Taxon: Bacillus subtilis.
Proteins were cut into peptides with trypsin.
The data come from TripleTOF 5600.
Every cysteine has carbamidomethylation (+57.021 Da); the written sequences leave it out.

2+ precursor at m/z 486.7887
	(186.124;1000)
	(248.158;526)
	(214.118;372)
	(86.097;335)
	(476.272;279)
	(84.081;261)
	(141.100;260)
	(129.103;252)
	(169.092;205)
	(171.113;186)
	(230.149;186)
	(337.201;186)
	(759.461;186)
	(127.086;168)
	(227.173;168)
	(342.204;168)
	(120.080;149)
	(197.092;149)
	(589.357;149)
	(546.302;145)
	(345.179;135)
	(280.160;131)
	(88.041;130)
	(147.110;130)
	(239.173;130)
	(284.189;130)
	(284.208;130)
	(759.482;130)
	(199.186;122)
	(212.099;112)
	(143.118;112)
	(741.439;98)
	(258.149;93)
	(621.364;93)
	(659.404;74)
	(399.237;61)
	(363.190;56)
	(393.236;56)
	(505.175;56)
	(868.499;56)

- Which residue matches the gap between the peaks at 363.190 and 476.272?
  The two peaks differ by 113.082; this matches leucine or isoleucine (L/I), residue mass 113.084.

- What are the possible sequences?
  1) NVGILLDTK 99%

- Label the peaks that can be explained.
  - a2, 186.124
- y2, 248.158
- b2, 214.118
- Imm-L/I, 86.097
- y4, 476.272
- Imm-K-17, 84.081
- y1-18, 129.103
- internal GI, 171.113
- y2-18, 230.149
- y7, 759.461
- internal IL, 227.173
- internal LLD, 342.204
- b2-17, 197.092
- y5, 589.357
- y3-18, 345.179
- y1, 147.110
- internal GI-28, 143.118
- y7-18, 741.439
- y3, 363.190

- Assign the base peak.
  The peak at m/z 186.124 is assigned to a2, which represents the first 2 residues (NV), charge 1+, minus CO.

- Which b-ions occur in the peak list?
  b2.